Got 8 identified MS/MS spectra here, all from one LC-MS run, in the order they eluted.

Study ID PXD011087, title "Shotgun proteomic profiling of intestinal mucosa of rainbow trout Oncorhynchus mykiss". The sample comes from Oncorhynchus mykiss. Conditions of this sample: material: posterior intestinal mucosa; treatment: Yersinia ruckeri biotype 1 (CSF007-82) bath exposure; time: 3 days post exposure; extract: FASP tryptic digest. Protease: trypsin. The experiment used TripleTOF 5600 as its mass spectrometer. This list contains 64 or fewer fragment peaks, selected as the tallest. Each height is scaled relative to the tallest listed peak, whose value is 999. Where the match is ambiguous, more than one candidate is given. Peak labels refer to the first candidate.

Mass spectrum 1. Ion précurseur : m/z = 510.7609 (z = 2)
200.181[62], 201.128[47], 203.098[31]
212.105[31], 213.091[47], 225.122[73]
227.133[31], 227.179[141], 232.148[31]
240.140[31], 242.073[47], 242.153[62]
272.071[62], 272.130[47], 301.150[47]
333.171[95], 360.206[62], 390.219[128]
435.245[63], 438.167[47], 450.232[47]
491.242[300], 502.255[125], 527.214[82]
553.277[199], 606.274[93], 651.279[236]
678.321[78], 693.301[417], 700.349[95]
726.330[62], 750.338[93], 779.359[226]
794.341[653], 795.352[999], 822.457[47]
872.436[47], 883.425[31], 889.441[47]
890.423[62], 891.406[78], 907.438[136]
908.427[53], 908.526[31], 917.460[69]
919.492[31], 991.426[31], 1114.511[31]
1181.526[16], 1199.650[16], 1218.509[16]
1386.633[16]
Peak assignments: 227.179 is b2+, 491.242 is y4+, 502.255 is precursor-NH3++, 606.274 is y5+, 693.301 is y6+, 794.341 is y7+, 889.441 is y8-H2O+, 890.423 is y8-NH3+, 907.438 is y8+
Proposed peptides: {"LLTSDGQMR": 0.99}
Precursor error: +0.3 ppm

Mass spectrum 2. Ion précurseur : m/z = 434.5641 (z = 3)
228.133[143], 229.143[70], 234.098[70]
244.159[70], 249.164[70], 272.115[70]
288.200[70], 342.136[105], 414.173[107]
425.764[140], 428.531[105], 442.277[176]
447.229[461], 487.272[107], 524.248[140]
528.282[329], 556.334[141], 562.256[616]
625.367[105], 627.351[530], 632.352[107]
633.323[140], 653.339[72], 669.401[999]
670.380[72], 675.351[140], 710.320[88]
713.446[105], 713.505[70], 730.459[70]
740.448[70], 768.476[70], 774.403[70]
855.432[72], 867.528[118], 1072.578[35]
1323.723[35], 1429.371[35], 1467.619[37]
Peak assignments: 447.229 is y4+, 528.282 is b4+, 562.256 is y5+, 627.351 is b5+, 675.351 is y6+, 774.403 is y7+
Proposed peptides: {"ERLEVLDANSR": 0.90}
Precursor error: -2.3 ppm

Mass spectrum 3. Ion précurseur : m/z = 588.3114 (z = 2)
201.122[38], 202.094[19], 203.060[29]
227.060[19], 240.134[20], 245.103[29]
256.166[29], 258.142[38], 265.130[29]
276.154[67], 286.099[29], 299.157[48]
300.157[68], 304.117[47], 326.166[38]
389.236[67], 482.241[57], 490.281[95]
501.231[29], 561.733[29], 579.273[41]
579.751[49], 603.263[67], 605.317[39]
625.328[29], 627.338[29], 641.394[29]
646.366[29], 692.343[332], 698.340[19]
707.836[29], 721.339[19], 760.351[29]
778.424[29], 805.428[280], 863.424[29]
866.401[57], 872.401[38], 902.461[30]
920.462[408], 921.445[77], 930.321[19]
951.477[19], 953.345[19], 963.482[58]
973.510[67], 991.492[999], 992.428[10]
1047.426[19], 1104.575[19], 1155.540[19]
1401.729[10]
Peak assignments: 201.122 is internal LS, 256.166 is b3+, 258.142 is y2-H2O+, 276.154 is y2+, 300.157 is internal LAD, 389.236 is y3+, 490.281 is y4+, 605.317 is y5+, 692.343 is y6+, 805.428 is y7+, 920.462 is y8+, 991.492 is y9+, 1104.575 is y10+
Proposed peptides: {"ALADLSDTLEK": 0.99}
Precursor error: +0.1 ppm; Protein: glutathione transferase (gstt2, A0A060WFN1); Position in protein: 142-152

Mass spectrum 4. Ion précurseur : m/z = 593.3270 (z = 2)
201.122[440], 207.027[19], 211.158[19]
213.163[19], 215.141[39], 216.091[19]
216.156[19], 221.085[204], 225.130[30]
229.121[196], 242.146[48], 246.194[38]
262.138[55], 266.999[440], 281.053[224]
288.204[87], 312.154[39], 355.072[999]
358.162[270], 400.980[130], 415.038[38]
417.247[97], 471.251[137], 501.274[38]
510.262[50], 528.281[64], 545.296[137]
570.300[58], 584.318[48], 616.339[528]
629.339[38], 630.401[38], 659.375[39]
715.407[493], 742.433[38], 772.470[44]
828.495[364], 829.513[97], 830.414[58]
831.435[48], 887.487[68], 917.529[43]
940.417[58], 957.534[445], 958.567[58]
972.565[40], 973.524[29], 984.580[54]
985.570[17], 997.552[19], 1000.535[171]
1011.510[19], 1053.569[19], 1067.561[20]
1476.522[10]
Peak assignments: 201.122 is a2+, 229.121 is b2+, 288.204 is y2+, 358.162 is b3+, 417.247 is y3+, 471.251 is b4+, 528.281 is y4-NH3+, 545.296 is y4+, 584.318 is precursor-H2O++, 616.339 is y5+, 715.407 is y6+, 828.495 is y7+, 957.534 is y8+
Proposed peptides: {"DIELVAQELR": 0.99}
Precursor error: -0.6 ppm

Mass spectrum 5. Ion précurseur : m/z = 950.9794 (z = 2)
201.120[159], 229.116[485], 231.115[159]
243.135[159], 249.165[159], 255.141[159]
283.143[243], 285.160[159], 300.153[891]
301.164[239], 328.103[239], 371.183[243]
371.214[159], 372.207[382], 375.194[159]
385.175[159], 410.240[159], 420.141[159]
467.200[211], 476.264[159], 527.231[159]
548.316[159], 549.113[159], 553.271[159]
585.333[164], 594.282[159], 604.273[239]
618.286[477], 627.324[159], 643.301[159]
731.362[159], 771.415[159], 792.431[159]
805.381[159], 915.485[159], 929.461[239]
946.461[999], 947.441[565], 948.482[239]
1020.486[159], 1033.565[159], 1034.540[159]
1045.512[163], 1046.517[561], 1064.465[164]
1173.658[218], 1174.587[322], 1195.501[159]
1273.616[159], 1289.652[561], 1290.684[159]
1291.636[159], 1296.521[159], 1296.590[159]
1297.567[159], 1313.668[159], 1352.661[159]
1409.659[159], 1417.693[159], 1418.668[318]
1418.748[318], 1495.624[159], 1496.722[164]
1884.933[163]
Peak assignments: 201.120 is a2+, 229.116 is b2+, 300.153 is b3+, 371.183 is b4+, 375.194 is y3+, 618.286 is y6+, 731.362 is y7+, 946.461 is y9+, 1045.512 is y10+, 1417.693 is y13+
Proposed peptides: {"DLAALEDKVNTLGGEAER": 0.90}
Precursor error: -5.0 ppm

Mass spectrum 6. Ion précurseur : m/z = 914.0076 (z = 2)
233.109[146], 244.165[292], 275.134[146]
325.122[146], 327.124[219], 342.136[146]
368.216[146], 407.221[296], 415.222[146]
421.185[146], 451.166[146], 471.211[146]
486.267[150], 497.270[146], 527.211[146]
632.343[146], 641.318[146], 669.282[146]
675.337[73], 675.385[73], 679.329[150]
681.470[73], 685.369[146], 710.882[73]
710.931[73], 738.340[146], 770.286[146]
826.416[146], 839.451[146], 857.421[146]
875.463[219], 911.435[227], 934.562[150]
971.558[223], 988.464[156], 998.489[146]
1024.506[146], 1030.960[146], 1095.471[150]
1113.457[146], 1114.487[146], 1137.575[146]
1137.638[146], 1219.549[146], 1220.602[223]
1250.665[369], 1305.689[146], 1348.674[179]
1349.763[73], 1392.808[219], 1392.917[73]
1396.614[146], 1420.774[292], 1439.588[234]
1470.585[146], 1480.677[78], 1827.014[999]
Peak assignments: 244.165 is y2+, 675.385 is b12++, 710.882 is b13++, 911.435 is b8+, 1024.506 is b9+, 1137.575 is b10+, 1250.665 is b11+, 1349.763 is b12+, 1420.774 is b13+
Proposed peptides: {"ELEGRPNDILLVAYPK": 0.90}
Precursor error: +3.7 ppm

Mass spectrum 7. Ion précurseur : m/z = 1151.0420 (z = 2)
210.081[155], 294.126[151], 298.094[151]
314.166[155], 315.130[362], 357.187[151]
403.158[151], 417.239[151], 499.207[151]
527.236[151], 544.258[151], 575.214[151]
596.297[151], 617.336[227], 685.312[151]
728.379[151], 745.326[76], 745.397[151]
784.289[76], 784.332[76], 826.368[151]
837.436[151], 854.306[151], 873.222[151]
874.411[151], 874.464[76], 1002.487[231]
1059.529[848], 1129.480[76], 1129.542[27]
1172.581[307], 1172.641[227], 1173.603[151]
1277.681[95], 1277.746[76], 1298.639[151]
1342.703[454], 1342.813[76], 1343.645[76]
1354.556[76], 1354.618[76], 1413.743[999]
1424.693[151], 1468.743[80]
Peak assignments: 315.130 is b3+, 417.239 is y3+, 617.336 is y5+, 745.397 is y6+, 874.411 is y7+, 1002.487 is y8+, 1129.480 is b11+, 1172.581 is y10+, 1342.703 is y12+, 1413.743 is y13+
Proposed peptides: {"NAEAWNSDAGILGQEQAELER": 0.90}
Precursor error: +1.1 ppm

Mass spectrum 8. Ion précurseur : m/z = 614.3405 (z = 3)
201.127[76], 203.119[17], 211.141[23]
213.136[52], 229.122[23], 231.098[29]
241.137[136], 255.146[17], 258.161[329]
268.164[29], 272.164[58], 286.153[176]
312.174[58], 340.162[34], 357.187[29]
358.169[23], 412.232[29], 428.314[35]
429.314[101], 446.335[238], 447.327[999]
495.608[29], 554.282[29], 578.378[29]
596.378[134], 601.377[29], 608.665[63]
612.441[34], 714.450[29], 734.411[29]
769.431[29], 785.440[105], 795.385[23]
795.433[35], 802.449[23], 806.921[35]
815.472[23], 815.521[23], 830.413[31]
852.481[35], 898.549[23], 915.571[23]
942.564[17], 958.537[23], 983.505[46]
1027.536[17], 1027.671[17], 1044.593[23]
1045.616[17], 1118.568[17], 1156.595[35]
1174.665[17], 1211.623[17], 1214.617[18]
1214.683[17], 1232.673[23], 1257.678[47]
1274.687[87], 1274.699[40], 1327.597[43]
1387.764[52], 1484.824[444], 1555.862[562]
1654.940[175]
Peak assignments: 231.098 is internal TE, 255.146 is y2-NH3+, 258.161 is a2+, 268.164 is internal VAP, 286.153 is b2+, 357.187 is b3+, 608.665 is precursor-NH3+++, 734.411 is y12-NH3++, 769.431 is y13-H2O++, 785.440 is b13++, 1044.593 is y8+, 1156.595 is y9-NH3+, 1257.678 is y10-NH3+, 1274.687 is y10+, 1387.764 is y11+, 1484.824 is y12+, 1555.862 is y13+, 1654.940 is y14+
Proposed peptides: {"WVAPLTEELFNLRPR": 0.99}
Precursor error: +0.1 ppm